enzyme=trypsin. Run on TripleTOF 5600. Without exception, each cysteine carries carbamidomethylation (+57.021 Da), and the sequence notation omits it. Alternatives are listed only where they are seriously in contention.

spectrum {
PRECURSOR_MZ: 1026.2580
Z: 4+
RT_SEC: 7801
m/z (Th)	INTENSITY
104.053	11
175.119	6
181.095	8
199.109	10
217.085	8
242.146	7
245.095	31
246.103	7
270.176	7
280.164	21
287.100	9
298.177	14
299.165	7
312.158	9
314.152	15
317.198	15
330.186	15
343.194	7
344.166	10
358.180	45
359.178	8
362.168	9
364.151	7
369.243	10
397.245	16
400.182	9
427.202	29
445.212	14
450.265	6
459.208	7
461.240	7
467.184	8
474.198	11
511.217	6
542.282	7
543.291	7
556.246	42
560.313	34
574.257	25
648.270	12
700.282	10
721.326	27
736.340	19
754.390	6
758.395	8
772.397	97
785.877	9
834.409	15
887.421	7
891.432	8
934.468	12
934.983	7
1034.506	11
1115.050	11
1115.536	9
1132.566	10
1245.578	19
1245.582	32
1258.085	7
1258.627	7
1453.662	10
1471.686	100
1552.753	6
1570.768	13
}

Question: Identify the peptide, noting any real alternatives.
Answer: (ac)-AMISEFLGQLTLQLGGGDPTYPTVVPEPNFDPDKDAAR
Chance of being right: 0.99

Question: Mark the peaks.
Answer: 104.053 [Imm-M], 175.119 [y1+], 199.109 [internal PT], 217.085 [internal SE], 245.095 [b2+], 280.164 [internal PTV-H2O], 287.100 [internal GGGD], 298.177 [internal PTV], 317.198 [y3+], 330.186 [a3+], 358.180 [b3+], 364.151 [internal SEF], 397.245 [internal PTVV], 427.202 [b4-H2O+], 445.212 [b4+], 461.240 [internal YPTV], 474.198 [internal PNFD], 543.291 [y5-NH3+], 556.246 [b5-H2O+], 560.313 [y5+], 574.257 [b5+], 721.326 [b6+], 736.340 [y13++], 754.390 [y7-H2O+], 772.397 [y7+], 785.877 [y14++], 834.409 [b7+], 887.421 [y8+], 891.432 [b8+], 934.468 [y17++], 1034.506 [y9+], 1115.050 [y20++], 1115.536 [b10-NH3+], 1132.566 [b10+], 1245.582 [y11+], 1258.085 [y24++], 1453.662 [y13-H2O+], 1471.686 [y13+], 1552.753 [y14-H2O+], 1570.768 [y14+]

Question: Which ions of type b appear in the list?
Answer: b2, b3, b4, b5, b6, b7, b8 and b10.

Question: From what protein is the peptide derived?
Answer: Annexin A2-like (LOC109062666, A0A9Q9ZSL5), residues 2 to 39.

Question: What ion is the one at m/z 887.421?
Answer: Assignment for m/z 887.421: y8+, i.e. the last 8 residues (DPDKDAAR), charge 1+.